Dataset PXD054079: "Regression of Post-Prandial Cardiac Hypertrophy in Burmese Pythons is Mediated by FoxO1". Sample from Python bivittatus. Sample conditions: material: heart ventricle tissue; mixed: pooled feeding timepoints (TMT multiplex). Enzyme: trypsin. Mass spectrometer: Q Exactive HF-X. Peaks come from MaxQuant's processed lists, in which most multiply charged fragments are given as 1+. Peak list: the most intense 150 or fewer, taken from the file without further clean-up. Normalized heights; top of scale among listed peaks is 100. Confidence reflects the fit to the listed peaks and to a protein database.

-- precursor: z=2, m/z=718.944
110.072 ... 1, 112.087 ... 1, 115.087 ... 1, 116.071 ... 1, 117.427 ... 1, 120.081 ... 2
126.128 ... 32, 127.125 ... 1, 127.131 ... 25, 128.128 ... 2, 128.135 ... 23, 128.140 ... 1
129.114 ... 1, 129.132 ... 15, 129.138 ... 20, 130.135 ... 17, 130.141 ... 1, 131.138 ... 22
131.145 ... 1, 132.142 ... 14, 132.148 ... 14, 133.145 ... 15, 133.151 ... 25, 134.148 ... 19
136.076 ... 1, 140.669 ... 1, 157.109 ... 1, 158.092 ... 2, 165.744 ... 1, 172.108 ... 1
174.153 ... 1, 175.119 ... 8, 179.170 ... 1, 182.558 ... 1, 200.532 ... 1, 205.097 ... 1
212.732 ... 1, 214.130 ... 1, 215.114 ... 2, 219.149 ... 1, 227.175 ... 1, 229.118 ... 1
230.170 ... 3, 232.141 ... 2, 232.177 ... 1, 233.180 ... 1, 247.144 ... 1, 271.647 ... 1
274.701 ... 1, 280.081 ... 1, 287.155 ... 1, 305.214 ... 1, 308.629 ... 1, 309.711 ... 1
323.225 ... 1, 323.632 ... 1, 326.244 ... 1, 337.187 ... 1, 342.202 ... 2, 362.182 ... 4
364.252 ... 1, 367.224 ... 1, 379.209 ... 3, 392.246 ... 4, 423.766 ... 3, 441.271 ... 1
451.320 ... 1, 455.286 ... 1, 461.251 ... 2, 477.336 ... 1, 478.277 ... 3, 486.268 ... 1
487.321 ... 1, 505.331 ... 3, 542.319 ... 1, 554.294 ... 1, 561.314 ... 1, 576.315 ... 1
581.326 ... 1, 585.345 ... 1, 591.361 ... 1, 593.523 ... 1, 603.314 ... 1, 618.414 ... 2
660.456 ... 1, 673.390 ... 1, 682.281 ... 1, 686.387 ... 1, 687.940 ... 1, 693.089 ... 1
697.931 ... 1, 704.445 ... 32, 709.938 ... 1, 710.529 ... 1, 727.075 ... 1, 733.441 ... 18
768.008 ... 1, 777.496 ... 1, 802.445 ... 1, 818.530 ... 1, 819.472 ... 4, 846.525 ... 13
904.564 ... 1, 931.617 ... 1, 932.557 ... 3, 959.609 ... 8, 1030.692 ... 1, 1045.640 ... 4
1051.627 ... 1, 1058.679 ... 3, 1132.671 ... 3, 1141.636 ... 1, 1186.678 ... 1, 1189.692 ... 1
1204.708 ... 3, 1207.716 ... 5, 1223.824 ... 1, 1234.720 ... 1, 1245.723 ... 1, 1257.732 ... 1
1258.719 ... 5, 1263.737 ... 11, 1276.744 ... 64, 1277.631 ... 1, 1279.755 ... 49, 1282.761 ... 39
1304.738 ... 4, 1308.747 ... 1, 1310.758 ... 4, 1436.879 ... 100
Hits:
- [TMTpro]-SLLDLIVFGR (prob. 99%)
Modifications: a TMTpro tag on the N-terminus
Formula: C61[13C]7H114N14[15N]2O17
Monoisotopic mass: 1435.8723 Da
Matched intensity: 69%
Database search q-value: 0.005
Protein match: Succinate dehydrogenase [ubiquinone] flavoprotein subunit, mitochondrial (LOC103055336, A0A9F2RA87)
Position in protein: 231-240
Species: Python bivittatus
Neutral mass: 1435.873 Da
Order not shown by the fragments: none
Identified fragments:
175.119,y1
232.141,y2
379.209,y3
478.277,y4
591.361,y5
704.445,y6
819.472,y7
932.557,y8
1045.640,y9
392.246,b1
505.331,b2
618.414,b3
733.441,b4
846.525,b5
959.609,b6
1058.679,b7
157.109,y1-H2O
158.092,y1-NH3
214.130,y2-H2O
215.114,y2-NH3
362.182,y3-NH3
461.251,y4-NH3
802.445,y7-NH3
487.321,b2-H2O
364.252,a1
477.336,a2
818.530,a5
931.617,a6
1030.692,a7
709.938,parent-H2O++
1436.879,parent
326.244,int LIV
342.202,int LLD
441.271,int DLIV
455.286,int LLDL
112.087,immonium R-NH3
120.081,immonium F
129.114,immonium R
305.214,intact tag
126.128,tag reporter
127.125,tag reporter
127.131,tag reporter
128.128,tag reporter
128.135,tag reporter
128.140,tag reporter
129.132,tag reporter
129.138,tag reporter
130.135,tag reporter
130.141,tag reporter
131.138,tag reporter
131.145,tag reporter
132.142,tag reporter
132.148,tag reporter
133.145,tag reporter
133.151,tag reporter
134.148,tag reporter